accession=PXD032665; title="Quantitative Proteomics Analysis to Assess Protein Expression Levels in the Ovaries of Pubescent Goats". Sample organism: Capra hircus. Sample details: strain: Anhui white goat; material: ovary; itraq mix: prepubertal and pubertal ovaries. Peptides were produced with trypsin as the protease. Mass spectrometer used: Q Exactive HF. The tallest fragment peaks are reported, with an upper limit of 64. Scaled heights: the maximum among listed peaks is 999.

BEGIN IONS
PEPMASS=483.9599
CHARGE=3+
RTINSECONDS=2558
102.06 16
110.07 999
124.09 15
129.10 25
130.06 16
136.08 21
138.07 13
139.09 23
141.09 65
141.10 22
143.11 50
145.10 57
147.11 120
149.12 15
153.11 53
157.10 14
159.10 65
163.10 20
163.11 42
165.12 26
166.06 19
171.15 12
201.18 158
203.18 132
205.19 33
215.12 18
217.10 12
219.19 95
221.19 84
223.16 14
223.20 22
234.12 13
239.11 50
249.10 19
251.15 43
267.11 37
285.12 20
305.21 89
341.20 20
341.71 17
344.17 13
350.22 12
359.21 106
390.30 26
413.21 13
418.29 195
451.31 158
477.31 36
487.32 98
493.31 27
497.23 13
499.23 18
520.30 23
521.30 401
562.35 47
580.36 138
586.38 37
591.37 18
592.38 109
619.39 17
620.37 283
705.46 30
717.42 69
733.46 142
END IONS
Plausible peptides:
- (itraq8)-LMALHEK(itraq8) (40%)
- (itraq8)-LMALEHK(itraq8) (5%)
- something else (55%)
Measured neutral mass: 1448.858 Da
Ions assigned, taking the likeliest candidate: 110.07 imm H, 620.37 b3, 418.29 b1, 451.31 y1, 733.46 b4, 580.36 y2, 592.38 a3, 359.21 y3++, 717.42 y3, 239.11 internal-HE-CO, 562.35 y2-H2O, 251.15 internal-LH, 267.11 internal-HE, 705.46 a4, 390.30 a1, 102.06 imm E, 223.16 internal-LH-CO